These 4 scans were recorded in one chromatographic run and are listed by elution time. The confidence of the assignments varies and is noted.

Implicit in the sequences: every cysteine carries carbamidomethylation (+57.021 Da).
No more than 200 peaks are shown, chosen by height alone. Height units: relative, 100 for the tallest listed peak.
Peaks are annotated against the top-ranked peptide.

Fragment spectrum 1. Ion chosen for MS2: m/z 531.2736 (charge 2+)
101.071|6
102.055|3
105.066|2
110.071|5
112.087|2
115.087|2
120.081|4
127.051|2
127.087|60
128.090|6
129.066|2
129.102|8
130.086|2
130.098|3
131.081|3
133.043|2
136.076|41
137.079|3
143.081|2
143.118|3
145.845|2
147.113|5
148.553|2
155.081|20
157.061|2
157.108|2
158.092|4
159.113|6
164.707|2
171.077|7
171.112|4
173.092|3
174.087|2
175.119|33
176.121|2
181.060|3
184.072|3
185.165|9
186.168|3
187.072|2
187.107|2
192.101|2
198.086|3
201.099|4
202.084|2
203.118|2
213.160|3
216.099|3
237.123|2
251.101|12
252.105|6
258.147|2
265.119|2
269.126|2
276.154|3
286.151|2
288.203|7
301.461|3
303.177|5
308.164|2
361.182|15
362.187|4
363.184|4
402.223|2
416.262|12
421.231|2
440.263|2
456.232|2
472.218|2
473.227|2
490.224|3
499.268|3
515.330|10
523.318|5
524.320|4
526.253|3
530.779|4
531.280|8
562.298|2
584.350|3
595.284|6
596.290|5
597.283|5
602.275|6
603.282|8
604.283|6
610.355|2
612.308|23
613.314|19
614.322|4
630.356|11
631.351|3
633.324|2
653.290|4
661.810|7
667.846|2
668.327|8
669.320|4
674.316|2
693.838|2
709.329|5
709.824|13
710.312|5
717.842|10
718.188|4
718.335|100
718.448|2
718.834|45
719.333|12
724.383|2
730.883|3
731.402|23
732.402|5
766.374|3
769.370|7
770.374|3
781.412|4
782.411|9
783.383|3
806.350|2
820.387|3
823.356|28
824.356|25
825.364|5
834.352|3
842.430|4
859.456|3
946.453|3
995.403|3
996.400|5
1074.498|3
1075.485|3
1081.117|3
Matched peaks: y1 +R (175.12), y2 +Q (303.18), y3 +L (416.26), y4 +V (515.33), y5 +D (630.36), y6 +T (731.40), y7 +Q (859.46), b3 +GGS (202.08), y1-H2O (157.11), y1-NH3 (158.09), y2-NH3 (286.15), y7-NH3 (842.43), y7-H2O(2+) (421.23), b3-H2O (184.07), a3 (174.09), immonium Q (101.07), immonium R-NH3 (112.09), y1 isotope (176.12), y6 isotope (732.40)
Best match: GGSQTDVLQR as its M+1 isotope (prob. 0.99)
Modifications: none
Precursor neutral mass: 1060.533 Da (M+1 peak)

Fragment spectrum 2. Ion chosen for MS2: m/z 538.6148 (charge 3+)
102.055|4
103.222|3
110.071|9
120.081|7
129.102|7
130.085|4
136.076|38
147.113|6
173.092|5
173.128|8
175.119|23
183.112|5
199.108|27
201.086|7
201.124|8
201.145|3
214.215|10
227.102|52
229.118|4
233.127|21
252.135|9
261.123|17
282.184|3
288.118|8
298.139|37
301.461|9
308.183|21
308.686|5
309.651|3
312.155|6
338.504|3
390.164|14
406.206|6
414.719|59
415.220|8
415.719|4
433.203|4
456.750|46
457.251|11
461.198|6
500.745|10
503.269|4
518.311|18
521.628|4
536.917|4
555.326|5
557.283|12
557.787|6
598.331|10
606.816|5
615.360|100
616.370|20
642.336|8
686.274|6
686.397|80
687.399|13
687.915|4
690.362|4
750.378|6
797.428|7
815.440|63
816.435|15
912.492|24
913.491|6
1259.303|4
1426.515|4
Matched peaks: y1 +R (175.12), y4 +GRD (503.27), y4(2+) (252.14), y5(2+) +D (309.65), y7(2+) +PL (414.72), y9(2+) +GD (500.75), y10(2+) +L (557.28), y11(2+) +V (606.82), y12(2+) +A (642.34), y14(2+) +SE (750.38), b2 +LS (201.12), y7-NH3(2+) (406.21), b2-H2O (183.11), b3-H2O (312.16), a2 (173.13), immonium E (102.06), y7(2+) isotope (415.22), y7(2+) 2nd isotope (415.72), y10(2+) isotope (557.79)
Best match: LSEAVLGDPLDGRDR as its M+1 isotope (prob. 0.99)
Modifications: none
Precursor neutral mass: 1612.823 Da (M+1 peak)

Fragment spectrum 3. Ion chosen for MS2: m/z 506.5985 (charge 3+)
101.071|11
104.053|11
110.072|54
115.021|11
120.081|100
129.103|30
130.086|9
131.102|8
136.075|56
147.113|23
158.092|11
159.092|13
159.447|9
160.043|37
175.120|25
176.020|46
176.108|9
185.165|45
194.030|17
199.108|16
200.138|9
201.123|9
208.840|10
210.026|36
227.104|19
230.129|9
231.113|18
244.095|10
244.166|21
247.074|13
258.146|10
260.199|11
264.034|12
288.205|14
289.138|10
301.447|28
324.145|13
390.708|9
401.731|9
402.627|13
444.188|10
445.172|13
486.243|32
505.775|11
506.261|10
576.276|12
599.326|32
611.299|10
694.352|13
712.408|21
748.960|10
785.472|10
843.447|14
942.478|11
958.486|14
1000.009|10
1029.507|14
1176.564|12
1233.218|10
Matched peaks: y1 +R (175.12), y4 +SHS (486.24), y5 +L (599.33), y6 +L (712.41), y7 +M (843.45), y8 +D (958.49), y9 +A (1029.51), y10 +F (1176.56), y1-NH3 (158.09), a2 (185.17), immonium M (104.05), immonium H (110.07), immonium F (120.08)
Best match: LVQ(+0.98)FADMLLSHSR (prob. 0.45); or LVQFADMLLSHSR as its M+1 isotope (prob. 0.40)
Precursor neutral mass: 1516.774 Da

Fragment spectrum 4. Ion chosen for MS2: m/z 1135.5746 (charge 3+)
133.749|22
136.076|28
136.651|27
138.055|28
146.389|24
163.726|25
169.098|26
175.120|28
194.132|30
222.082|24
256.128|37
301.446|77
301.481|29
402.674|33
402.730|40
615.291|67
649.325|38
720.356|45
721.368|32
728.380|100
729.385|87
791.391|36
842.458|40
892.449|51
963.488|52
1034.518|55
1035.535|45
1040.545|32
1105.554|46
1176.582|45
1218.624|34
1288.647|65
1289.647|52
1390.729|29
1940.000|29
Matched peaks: y1 +R (175.12), y7 (649.33), y8 +A (720.36), y9 +A (791.39), y10 +T (892.45), y11 +A (963.49), y12 +A (1034.52), y13 +A (1105.55), y14 +A (1176.58), b15 (1288.65), internal PSA (256.13), b15 isotope (1289.65)
Best match: SPPGPLEPSAAAAAAPAPASSTIAAAAAAATAASSTAGAR as its M+3 isotope (prob. 0.90)
Modifications: none
Precursor neutral mass: 3403.702 Da (M+3 peak)

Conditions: Species of origin: Sus scrofa domesticus. Digestion of the proteins employed trypsin. Run on Q Exactive HF, fragmented with HCD.